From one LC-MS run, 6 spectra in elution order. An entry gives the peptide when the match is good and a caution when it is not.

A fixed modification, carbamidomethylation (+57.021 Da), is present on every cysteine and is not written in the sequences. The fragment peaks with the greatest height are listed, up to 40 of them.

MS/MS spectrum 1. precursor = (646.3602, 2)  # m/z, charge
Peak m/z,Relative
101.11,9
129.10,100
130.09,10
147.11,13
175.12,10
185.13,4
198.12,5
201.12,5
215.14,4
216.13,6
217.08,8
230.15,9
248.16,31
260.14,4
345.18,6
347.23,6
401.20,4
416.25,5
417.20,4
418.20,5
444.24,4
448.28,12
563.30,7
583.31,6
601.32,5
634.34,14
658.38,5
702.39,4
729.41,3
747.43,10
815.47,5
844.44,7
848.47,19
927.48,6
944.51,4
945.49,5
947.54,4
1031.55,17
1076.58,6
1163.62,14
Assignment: KAE(me)TTLADTVTK
P(correct): 0.85
Alternatives: nothing close
Fragment assignments:
- a_1+, 101.11
- y_1-H2O+, 129.10
- y_1-NH3+, 130.09
- y_1+, 147.11
- internal-LA, 185.13
- internal-TV, 201.12
- internal-TL, 215.14
- internal-DT, 217.08
- y_2-H2O+, 230.15
- y_2+, 248.16
- y_3+, 347.23
- internal-TLAD, 401.20
- a_4+, 416.25
- internal-AE(me)TT, 417.20
- b_4+, 444.24
- y_4+, 448.28
- y_5+, 563.30
- y_6+, 634.34
- b_6+, 658.38
- b_7+, 729.41
- y_7+, 747.43
- b_8+, 844.44
- y_8+, 848.47
- b_9-H2O+, 927.48
- b_9+, 945.49
- y_11+, 1163.62

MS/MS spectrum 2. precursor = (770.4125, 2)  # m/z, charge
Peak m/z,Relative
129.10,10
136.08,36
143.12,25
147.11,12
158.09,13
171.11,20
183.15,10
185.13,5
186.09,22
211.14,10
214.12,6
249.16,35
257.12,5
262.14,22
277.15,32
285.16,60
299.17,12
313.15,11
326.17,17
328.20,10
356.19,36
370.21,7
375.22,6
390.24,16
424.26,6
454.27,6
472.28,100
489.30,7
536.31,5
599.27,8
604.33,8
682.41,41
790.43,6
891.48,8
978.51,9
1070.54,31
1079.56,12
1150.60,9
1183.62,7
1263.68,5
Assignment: AVNAIGESDPLPLDK selected as M+1
P(correct): 0.99
Alternatives: nothing close
Fragment assignments:
- y_1-H2O+, 129.10
- a_2+, 143.12
- y_1+, 147.11
- internal-NA-CO, 158.09
- b_2+, 171.11
- internal-PL-CO, 183.15
- internal-AI, 185.13
- internal-NA, 186.09
- internal-PL, 211.14
- internal-VN, 214.12
- y_2+, 262.14
- b_3+, 285.16
- internal-NAI, 299.17
- internal-DPL, 326.17
- a_4+, 328.20
- b_4+, 356.19
- y_3+, 375.22
- y_4-H2O+, 454.27
- y_4+, 472.28
- internal-PLPLD, 536.31
- y_6+, 682.41
- y_10+, 1070.54
- y_11+, 1183.62

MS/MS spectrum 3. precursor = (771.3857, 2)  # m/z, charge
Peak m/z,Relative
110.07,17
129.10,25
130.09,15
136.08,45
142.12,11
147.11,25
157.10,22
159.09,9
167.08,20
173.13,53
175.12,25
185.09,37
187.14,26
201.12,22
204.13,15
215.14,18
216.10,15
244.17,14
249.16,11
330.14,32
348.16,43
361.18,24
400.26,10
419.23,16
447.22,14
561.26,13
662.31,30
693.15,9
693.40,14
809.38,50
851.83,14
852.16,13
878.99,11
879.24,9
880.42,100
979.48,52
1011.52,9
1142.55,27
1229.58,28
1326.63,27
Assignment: unassigned

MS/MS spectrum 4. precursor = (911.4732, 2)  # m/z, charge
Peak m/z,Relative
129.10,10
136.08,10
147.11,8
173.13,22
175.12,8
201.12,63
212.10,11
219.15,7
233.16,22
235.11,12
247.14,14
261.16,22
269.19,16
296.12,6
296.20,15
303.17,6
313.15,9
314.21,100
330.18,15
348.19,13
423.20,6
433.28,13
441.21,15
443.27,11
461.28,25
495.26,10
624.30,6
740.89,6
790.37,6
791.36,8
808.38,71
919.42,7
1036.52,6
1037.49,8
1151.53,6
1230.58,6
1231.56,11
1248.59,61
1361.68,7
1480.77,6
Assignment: SLLFVPEVQPSESFNK selected as M+1
P(correct): 0.50
Alternatives: SLLFVPEVQ(deam)PSESFNK (confidence 0.40)
Either deamidation, or the instrument picked a heavier isotope.
Fragment assignments (best match):
- y_1-H2O+, 129.10
- y_1+, 147.11
- a_2+, 173.13
- b_2+, 201.12
- internal-FV-CO, 219.15
- internal-LF-CO, 233.16
- internal-SF, 235.11
- internal-FV, 247.14
- internal-LF, 261.16
- b_3-H2O+, 296.20
- internal-QPS, 313.15
- b_3+, 314.21
- a_4+, 433.28
- b_4-H2O+, 443.27
- b_4+, 461.28
- y_4+, 495.26
- y_5+, 624.30
- y_7-H2O+, 790.37
- y_7-NH3+, 791.36
- y_7+, 808.38
- y_8-NH3+, 919.42

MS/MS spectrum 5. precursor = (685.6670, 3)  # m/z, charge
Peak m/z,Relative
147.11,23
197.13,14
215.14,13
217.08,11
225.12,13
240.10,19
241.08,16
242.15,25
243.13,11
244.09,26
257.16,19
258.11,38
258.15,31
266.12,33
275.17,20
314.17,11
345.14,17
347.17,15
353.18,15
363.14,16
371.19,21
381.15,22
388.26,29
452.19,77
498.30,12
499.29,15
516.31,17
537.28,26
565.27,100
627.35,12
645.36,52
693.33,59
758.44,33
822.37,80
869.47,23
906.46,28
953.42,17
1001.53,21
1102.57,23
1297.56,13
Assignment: no reliable match

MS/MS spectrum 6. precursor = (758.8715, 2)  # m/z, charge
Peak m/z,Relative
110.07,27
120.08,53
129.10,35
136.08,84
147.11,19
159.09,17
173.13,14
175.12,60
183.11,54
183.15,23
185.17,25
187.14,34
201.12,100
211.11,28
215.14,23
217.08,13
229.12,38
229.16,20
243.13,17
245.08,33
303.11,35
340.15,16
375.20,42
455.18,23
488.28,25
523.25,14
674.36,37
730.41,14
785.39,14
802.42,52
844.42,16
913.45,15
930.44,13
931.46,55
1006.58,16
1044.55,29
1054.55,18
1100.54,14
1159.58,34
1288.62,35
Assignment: unknown

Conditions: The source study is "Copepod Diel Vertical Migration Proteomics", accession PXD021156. Experimental condition: organism: Pleuromamma xiphias; material: whole body (single copepod); setting: open ocean, subtropical Atlantic, plankton tow. Proteins were cut into peptides with trypsin. Data were collected with HCD fragmentation on Q Exactive.